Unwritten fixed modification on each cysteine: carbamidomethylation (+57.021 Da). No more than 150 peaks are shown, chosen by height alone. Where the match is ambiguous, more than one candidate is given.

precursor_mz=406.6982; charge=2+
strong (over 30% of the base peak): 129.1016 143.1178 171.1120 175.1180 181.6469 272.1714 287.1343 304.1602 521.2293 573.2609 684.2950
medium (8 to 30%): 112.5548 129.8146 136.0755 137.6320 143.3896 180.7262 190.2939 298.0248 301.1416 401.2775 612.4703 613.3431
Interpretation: KSSGDYR
How sure: 85%
Alternatives: none
Modifications: none; Elemental formula: C33H53N11O13; Backbone bonds with an ion: 2 of 6; Protein: Calpain-7 (CAPN7, Q9Y6W3); Protein positions: 760-766; Species: Homo sapiens; Residues whose order the peaks leave open: S2-Y6
Peak assignments: y1 +R at 175.1180 | y6 at 684.2950 | imm(Y) at 136.0755

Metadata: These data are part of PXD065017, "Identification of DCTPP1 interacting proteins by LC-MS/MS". This one is from Homo sapiens. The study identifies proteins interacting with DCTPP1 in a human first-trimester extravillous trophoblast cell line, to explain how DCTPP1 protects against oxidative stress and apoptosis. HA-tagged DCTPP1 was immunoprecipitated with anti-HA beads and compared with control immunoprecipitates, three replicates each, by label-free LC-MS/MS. Experimental condition: strain: HTR-8/SVneo; material: cell lysate; treatment: anti-HA immunoprecipitation; extract: anti-HA immunoprecipitate, in-gel tryptic digest. Enzymatic digestion was performed using trypsin. Analysis was carried out on Orbitrap Eclipse. Processing: isotope clusters collapsed and converted to charge 1; other peaks left as measured.